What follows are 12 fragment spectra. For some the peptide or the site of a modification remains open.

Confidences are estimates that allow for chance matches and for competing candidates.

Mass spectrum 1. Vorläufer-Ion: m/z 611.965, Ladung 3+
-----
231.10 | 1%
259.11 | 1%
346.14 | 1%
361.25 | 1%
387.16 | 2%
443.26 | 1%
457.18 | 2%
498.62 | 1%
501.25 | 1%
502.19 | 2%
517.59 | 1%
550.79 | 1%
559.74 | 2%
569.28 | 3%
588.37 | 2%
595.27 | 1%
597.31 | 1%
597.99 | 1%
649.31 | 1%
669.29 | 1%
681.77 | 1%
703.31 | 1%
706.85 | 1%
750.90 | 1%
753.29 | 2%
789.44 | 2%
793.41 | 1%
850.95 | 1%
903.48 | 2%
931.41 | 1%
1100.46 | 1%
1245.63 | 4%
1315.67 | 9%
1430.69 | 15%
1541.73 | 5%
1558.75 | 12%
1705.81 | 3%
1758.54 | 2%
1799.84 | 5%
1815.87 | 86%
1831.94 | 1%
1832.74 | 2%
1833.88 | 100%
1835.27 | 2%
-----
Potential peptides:
#1 QFQDAGHFDAENIK(hib)K, 0.90
Molecular formula: C81H120N22O27
Bonds covered: 7 of 14
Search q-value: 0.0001
Measured neutral mass: 1832.873 Da
Labelled peaks:
259.11,b2-NH3
361.25,y2
387.16,b3-NH3
502.19,b4-NH3
569.28,y14+++
588.37,y4
706.85,y12-H2O++
903.48,y7
931.41,b8
1100.46,b10-NH3
1315.67,y11
1430.69,y12
1541.73,y13-NH3
1558.75,y13
1705.81,y14
1833.88,precursor

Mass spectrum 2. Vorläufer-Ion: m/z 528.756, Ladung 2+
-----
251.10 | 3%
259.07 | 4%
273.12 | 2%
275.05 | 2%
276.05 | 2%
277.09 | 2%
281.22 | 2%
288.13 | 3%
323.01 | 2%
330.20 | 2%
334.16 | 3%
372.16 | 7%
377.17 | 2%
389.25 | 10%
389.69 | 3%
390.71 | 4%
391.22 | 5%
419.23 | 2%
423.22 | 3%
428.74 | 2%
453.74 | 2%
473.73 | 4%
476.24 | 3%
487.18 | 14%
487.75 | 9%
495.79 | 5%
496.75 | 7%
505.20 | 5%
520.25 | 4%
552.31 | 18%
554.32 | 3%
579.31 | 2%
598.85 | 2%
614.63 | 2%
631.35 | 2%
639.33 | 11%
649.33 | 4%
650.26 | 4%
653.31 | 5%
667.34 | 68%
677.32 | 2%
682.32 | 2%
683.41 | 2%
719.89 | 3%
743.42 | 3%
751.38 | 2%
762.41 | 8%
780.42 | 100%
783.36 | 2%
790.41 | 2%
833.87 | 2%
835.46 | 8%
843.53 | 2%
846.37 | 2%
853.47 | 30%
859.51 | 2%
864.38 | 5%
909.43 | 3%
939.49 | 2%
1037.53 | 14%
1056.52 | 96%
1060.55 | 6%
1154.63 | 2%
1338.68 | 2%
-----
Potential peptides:
#1 EM(ox)LDYK(hib)R, 0.90
Molecular formula: C45H73N11O16S
Bonds covered: 4 of 6
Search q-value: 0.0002
Measured neutral mass: 1055.497 Da
Labelled peaks:
259.07,b2-H2O
277.09,b2
372.16,b3-H2O
389.25,y2
390.71,y5++
487.18,b4-H2O
505.20,b4
552.31,y3
649.33,y4-H2O
650.26,b5-H2O
667.34,y4
762.41,y5-H2O
780.42,y5
864.38,b6-H2O

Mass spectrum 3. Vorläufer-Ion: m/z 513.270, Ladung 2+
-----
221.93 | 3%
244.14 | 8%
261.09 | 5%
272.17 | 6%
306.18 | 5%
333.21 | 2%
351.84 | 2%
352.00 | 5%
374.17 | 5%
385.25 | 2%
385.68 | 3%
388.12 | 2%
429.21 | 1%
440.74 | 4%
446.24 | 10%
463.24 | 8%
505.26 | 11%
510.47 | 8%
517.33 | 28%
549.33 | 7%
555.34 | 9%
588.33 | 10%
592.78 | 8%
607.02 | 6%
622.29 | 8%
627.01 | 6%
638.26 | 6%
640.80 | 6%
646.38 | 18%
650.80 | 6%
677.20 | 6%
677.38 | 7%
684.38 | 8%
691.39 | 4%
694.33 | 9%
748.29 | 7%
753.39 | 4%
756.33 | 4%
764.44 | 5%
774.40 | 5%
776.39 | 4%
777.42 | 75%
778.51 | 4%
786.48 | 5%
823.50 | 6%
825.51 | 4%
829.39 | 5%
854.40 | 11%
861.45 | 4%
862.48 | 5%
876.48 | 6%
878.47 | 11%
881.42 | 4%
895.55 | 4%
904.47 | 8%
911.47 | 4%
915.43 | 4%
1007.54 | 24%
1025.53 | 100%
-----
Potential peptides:
#1 FTMELAK(cm)K, 0.70
Measured neutral mass: 1024.525 Da
Labelled peaks:
333.21,y2
374.17,int. MEL
517.33,y4
622.29,b5
646.38,y5
777.42,y6
861.45,y7-NH3
878.47,y7
1025.53,precursor

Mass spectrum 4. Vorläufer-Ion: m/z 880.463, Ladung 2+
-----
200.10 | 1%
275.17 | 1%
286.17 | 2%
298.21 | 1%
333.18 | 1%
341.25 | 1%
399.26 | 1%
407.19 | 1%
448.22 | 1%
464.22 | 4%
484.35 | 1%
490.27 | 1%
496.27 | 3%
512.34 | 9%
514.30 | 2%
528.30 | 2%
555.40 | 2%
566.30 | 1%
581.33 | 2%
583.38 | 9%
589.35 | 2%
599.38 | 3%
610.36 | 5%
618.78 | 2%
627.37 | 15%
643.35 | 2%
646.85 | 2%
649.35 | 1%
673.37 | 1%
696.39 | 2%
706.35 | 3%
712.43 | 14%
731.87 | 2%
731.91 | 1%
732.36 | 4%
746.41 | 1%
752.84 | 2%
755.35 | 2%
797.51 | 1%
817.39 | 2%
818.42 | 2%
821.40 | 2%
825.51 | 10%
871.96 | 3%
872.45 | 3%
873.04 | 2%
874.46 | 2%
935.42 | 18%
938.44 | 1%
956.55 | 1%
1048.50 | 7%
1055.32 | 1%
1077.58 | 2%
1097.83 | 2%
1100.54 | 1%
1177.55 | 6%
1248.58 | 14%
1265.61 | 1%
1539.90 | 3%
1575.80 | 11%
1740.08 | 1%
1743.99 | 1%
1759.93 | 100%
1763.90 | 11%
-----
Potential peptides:
#1 ALIK(hib)AELDNELMEGK, 0.90
Molecular formula: C76H130N18O27S
Bonds covered: 9 of 14
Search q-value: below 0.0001
Measured neutral mass: 1758.911 Da
Labelled peaks:
298.21,b3
333.18,y3
399.26,int. IK(hib)A
464.22,y4
512.34,b4
528.30,int. IK(hib)AE
583.38,b5
706.35,y6
712.43,b6
731.87,y12++
825.51,b7
871.96,precursor-NH3++
935.42,y8
1048.50,y9
1177.55,y10
1248.58,y11
1575.80,y13
1759.93,precursor

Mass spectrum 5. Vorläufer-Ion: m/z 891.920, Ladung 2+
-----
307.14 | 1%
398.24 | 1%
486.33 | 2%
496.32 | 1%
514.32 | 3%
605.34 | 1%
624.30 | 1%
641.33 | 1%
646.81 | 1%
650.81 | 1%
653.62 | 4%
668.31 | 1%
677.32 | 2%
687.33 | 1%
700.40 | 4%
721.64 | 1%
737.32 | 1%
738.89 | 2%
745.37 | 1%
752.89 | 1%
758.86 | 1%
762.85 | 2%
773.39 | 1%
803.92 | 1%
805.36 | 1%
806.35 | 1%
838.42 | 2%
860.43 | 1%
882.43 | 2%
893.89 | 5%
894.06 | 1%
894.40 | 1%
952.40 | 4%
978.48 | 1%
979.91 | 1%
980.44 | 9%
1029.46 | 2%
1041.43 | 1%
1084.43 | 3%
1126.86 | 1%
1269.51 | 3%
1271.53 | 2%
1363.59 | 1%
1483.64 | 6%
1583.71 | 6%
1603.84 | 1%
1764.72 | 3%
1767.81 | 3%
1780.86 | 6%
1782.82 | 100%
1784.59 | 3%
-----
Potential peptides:
#1 TVVK(hib)WMM(ox)EQQMNR, 0.40
Measured neutral mass: 1781.825 Da
Labelled peaks:
486.33,a4
496.32,b4-H2O
514.32,b4
700.40,b5
805.36,y6
952.40,y7
978.48,b7
1269.51,y9
1483.64,y10
1782.82,precursor

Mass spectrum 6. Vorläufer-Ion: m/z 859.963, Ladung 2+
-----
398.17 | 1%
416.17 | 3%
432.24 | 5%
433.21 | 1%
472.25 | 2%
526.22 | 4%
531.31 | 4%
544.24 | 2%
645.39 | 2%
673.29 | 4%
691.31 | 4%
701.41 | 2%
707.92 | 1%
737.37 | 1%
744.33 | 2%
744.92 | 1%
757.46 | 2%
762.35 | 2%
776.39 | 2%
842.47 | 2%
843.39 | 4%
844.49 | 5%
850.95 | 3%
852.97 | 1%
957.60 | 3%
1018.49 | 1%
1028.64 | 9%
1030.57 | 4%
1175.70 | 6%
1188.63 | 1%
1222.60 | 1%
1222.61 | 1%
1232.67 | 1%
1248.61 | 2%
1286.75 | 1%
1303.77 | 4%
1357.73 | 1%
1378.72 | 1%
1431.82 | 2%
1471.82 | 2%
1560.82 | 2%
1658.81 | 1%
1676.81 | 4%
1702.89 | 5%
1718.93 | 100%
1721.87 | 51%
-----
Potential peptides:
#1 ETGQQFAVK(hib)IVDVAK, 0.85
Molecular formula: C77H127N19O25
Bonds covered: 8 of 14
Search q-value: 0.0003
Measured neutral mass: 1717.911 Da
Labelled peaks:
398.17,b4-H2O
416.17,b4
432.24,y4
526.22,b5-H2O
531.31,y5
544.24,b5
673.29,b6-H2O
691.31,b6
744.33,b7-H2O
744.92,y13++
762.35,b7
843.39,b8-H2O
957.60,y8
1028.64,y9
1175.70,y10
1188.63,b10
1286.75,y11-NH3
1303.77,y11
1431.82,y12
1471.82,y13-NH3
1718.93,precursor

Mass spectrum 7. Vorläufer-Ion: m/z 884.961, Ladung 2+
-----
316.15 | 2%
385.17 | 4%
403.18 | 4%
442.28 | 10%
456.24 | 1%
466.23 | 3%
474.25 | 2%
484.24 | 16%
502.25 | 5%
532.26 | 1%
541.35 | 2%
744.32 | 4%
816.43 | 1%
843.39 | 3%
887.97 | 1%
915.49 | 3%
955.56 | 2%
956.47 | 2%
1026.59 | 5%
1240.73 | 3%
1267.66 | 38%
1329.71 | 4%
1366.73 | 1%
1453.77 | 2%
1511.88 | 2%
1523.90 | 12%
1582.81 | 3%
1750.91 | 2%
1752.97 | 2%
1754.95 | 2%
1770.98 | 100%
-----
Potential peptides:
#1 SVESVPK(hib)LVSEYMSK, 0.90
Molecular formula: C78H129N17O27S
Bonds covered: 7 of 14
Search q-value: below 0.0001
Measured neutral mass: 1767.907 Da
Labelled peaks:
316.15,b3
385.17,b4-H2O
403.18,b4
474.25,a5
484.24,b5-H2O
502.25,b5
744.32,y6
843.39,y7
956.47,y8
1267.66,y10
1366.73,y11
1453.77,y12
1582.81,y13

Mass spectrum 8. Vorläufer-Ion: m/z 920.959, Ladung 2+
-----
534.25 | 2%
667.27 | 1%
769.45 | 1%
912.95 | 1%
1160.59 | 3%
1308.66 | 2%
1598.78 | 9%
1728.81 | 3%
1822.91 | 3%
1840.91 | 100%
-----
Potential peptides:
#1 IEYQFFEDK(hib)HSAIK, 0.35
Measured neutral mass: 1839.903 Da
Labelled peaks:
534.25,b4
769.45,y6
1160.59,y9
1598.78,y12
1840.91,precursor

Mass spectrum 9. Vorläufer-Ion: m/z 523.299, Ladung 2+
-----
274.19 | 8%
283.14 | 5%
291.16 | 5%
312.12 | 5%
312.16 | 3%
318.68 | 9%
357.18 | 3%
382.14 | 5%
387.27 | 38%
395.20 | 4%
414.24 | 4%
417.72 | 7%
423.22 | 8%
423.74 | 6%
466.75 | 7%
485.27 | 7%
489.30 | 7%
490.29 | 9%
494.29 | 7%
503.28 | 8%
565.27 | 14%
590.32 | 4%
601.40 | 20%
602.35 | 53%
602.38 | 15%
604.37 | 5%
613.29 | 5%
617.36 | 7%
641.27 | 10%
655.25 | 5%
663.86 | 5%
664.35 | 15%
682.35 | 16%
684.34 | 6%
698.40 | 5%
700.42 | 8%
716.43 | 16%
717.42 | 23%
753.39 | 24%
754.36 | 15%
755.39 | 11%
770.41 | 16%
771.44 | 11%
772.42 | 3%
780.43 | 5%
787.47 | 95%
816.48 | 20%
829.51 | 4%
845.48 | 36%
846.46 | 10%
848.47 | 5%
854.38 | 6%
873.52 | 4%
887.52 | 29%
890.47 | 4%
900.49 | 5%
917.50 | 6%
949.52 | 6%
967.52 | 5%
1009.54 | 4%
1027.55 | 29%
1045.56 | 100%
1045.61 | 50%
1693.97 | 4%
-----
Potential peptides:
#1 SLQDIK(hib)QK, 0.35
Measured neutral mass: 1044.583 Da
Labelled peaks:
312.16,b3-NH3
414.24,y6-H2O++
489.30,y3
602.38,y4
717.42,y5
771.44,b6
845.48,y6

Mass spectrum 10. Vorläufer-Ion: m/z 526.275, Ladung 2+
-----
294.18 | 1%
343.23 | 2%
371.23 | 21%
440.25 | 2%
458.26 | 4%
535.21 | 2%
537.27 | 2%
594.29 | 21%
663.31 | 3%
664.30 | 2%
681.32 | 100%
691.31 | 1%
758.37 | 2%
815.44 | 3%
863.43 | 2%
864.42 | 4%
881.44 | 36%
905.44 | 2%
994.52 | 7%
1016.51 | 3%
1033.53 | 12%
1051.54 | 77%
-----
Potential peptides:
#1 GLK(lac)SGENFK, 0.90
Molecular formula: C46H74N12O16
Bonds covered: 7 of 8
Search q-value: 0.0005
Measured neutral mass: 1050.535 Da
Labelled peaks:
294.18,y2
343.23,a3
371.23,b3
440.25,b4-H2O
458.26,b4
537.27,y4
594.29,y5
663.31,y6-H2O
664.30,y6-NH3
681.32,y6
758.37,b7
863.43,y7-H2O
881.44,y7
905.44,b8
994.52,y8
1051.54,precursor

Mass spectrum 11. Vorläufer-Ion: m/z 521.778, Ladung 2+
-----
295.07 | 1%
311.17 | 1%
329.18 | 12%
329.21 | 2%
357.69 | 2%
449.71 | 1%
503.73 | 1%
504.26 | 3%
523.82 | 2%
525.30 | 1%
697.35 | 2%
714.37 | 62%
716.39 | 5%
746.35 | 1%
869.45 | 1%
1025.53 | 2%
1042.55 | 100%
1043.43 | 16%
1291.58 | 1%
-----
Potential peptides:
#1 K(lac)QPVEVDR, 0.30
Measured neutral mass: 1041.541 Da
Labelled peaks:
311.17,b2-H2O
329.18,b2
357.69,y6++
525.30,b4
697.35,y6-NH3
714.37,y6
1042.55,precursor

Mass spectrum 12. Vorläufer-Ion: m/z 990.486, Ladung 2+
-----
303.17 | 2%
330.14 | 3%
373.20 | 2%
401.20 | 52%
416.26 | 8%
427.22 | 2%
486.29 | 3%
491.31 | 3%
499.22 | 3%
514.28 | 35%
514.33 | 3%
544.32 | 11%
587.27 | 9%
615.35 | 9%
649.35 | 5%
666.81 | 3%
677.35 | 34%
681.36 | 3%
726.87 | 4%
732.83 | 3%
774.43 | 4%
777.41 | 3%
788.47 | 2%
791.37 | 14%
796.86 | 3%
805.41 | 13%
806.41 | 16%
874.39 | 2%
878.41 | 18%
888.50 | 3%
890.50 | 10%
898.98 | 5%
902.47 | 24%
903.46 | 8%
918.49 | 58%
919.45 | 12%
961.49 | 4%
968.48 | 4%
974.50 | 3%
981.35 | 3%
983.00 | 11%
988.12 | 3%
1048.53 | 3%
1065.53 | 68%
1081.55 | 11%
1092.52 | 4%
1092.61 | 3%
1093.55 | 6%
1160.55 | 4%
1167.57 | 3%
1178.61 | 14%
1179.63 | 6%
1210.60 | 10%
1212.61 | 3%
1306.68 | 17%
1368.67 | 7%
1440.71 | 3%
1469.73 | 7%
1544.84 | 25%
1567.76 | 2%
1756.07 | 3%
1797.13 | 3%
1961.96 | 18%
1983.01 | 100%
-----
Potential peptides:
#1 AASDELSK(hib)TISPMVMDAK, 0.25
#2 AASDELSKTISPMVMDAK(hib), 0.15
Measured neutral mass: 1978.957 Da
Labelled peaks for the leading candidate:
587.27,b6
791.37,y7
878.41,y8
919.45,y16++
1306.68,y11

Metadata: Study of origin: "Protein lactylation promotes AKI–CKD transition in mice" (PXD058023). The origin of the sample is Mus musculus. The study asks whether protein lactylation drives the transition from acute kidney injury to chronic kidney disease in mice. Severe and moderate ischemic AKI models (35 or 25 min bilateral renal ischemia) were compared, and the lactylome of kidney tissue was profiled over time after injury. The protease here was trypsin. Source instrument: timsTOF Pro. The peak lists were processed by MaxQuant, which moves fragments of known charge to their 1+ m/z.